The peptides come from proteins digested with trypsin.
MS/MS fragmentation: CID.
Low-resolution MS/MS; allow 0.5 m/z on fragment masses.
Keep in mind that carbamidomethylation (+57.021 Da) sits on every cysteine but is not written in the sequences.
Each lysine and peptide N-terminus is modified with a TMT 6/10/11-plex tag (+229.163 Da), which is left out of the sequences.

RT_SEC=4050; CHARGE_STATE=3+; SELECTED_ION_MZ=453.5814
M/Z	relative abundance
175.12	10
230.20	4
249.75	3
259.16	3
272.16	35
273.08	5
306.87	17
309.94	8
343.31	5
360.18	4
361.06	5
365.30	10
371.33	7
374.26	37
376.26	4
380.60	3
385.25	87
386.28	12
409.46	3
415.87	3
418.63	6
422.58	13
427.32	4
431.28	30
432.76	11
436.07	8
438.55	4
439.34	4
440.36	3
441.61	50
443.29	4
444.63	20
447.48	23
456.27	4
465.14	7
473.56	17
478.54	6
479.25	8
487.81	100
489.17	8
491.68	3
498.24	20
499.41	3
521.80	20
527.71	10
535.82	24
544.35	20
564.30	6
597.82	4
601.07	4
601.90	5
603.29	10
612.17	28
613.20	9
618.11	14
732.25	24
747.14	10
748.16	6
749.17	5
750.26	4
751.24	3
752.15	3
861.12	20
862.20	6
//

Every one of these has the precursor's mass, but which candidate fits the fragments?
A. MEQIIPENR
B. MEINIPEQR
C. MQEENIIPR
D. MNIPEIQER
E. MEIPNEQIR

C fits best.

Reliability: very high, 99%
Identified fragments: y1 = 175.12; y2 = 272.16; y3 = 385.25; y4 = 498.24; y4++ = 249.75; y5 = 612.17; y5++ = 306.87; y7++ = 436.07; b1 = 361.06; b2 = 489.17; b3 = 618.11; b4 = 747.14; b4++ = 374.26; b5 = 861.12; b5++ = 431.28; b6++ = 487.81; b7++ = 544.35; b4-H2O++ = 365.30; parent-H2O+++ = 447.48; y3 13C = 386.28; y4 13C = 499.41; y5 13C = 613.20; b4 13C = 748.16; b5 13C = 862.20